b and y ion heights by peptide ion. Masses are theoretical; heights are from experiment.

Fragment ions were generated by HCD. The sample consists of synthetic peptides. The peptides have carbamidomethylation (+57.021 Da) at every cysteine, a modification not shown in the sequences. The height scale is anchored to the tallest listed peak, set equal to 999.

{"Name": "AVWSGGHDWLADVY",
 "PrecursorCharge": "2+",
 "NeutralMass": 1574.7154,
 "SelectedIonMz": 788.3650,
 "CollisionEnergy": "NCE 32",
 "mzs": [1295.580, 182.081, 996.432, 1109.516, 281.150, 171.113, 810.353, 1180.553, 695.326, 357.192, 444.224, 555.262, 648.294, 1394.649, 498.720, 590.780, 1219.538, 467.214, 1132.506, 1405.617],
 "intensities": [999, 529, 410, 340, 310, 290, 280, 190, 110, 100, 90, 90, 70, 50, 40, 30, 30, 20, 20, 20],
 "assignment": ["b12", "y1", "b9", "b10", "y2", "b2", "b8", "b11", "b7", "b3", "b4", "b10++", "b12++", "b13", "b9++", "b11++", "y11", "y4", "y10", "y12"]}

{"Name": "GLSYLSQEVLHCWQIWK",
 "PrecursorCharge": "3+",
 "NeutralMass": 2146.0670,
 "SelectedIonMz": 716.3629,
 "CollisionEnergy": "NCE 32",
 "mzs": [807.398, 863.940, 333.192, 988.988, 171.113, 1057.504, 258.145, 945.472, 920.445, 1170.588, 446.276, 147.113, 763.882, 529.255, 574.335, 635.332, 699.853, 760.414, 1269.656, 421.208, 694.337, 585.797, 1398.699, 534.292],
 "intensities": [999, 689, 500, 480, 440, 310, 280, 260, 210, 190, 140, 130, 100, 80, 70, 70, 70, 70, 70, 60, 60, 40, 40, 10],
 "assignment": ["y12++", "y13++", "y2", "y15++", "b2", "y7", "b3", "y14++", "y6", "y8", "y3", "y1", "y11++", "y7++", "y4", "y9++", "y10++", "y5", "y9", "b4", "b12++", "y8++", "y10", "b5"]}

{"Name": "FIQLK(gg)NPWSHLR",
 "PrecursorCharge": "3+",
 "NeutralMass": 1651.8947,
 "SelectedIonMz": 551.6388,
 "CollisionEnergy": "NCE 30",
 "mzs": [795.426, 696.878, 512.294, 632.849, 909.469, 576.307, 398.217, 389.218, 261.160, 698.373, 753.420, 425.262, 175.119, 288.203, 1151.607, 455.238, 502.302, 1264.691, 256.651],
 "intensities": [999, 899, 729, 599, 480, 410, 370, 340, 330, 240, 220, 210, 170, 130, 110, 90, 40, 30, 20],
 "assignment": ["y6", "y10++", "y4", "y9++", "y7", "y8++", "y6++", "b3", "b2", "y5", "y11++", "y3", "y1", "y2", "y8", "y7++", "b4", "y9", "y4++"]}

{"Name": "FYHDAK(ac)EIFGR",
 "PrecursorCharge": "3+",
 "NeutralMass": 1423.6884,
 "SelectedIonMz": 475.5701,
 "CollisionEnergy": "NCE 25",
 "mzs": [379.209, 492.293, 621.336, 933.410, 467.209, 402.687, 232.140, 804.367, 634.262, 246.650, 639.317, 563.225, 175.119, 190.108, 523.751, 557.786, 396.224, 448.198, 1046.494, 431.743, 862.478],
 "intensities": [999, 559, 490, 430, 410, 300, 210, 200, 110, 90, 80, 70, 60, 60, 60, 60, 50, 50, 40, 30, 10],
 "assignment": ["y3", "y4", "y5", "b7", "b7++", "b6++", "y2", "b6", "b5", "y4++", "y10++", "b4", "y1", "y3++", "b8++", "y9++", "y6++", "b3", "b8", "y7++", "y7"]}

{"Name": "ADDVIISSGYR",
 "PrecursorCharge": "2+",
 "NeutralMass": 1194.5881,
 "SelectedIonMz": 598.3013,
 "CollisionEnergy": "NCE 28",
 "mzs": [682.352, 795.436, 569.268, 302.098, 401.167, 514.251, 482.236, 894.504, 1009.531, 187.071, 395.204, 627.335, 175.119, 338.182],
 "intensities": [999, 849, 619, 549, 420, 210, 150, 80, 80, 70, 60, 40, 30, 20],
 "assignment": ["y6", "y7", "y5", "b3", "b4", "b5", "y4", "y8", "y9", "b2", "y3", "b6", "y1", "y2"]}

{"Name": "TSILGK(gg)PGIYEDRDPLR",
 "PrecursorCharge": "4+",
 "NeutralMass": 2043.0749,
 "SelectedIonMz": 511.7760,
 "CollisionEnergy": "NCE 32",
 "mzs": [665.841, 385.256, 815.421, 617.315, 444.230, 189.087, 532.262, 871.963, 175.119, 302.171, 588.804, 328.696, 386.209, 524.943, 581.644, 656.384, 786.910, 415.255, 450.730, 543.950, 500.283, 714.414],
 "intensities": [999, 400, 180, 170, 140, 100, 90, 70, 60, 50, 50, 40, 40, 40, 40, 30, 30, 20, 20, 20, 10, 10],
 "assignment": ["y11++", "y3", "y13++", "y10++", "y11+++", "b2", "y8++", "y14++", "y1", "b3", "y9++", "y5++", "y6++", "y12+++", "y14+++", "y5", "y12++", "b4", "y7++", "y13+++", "y4", "b6"]}

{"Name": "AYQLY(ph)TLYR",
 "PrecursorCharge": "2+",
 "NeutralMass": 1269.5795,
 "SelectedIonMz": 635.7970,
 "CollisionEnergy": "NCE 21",
 "mzs": [518.747, 908.428, 795.344, 363.166, 338.182, 235.108, 552.314, 600.278, 476.250, 1036.486, 175.119, 719.280, 933.412, 451.266, 1096.475, 820.328],
 "intensities": [999, 639, 450, 390, 250, 220, 160, 160, 120, 120, 100, 80, 70, 60, 50, 30],
 "assignment": ["y7++", "y6", "y5", "b3", "y2", "b2", "y4", "y8++", "b4", "y7", "y1", "b5", "b7", "y3", "b8", "b6"]}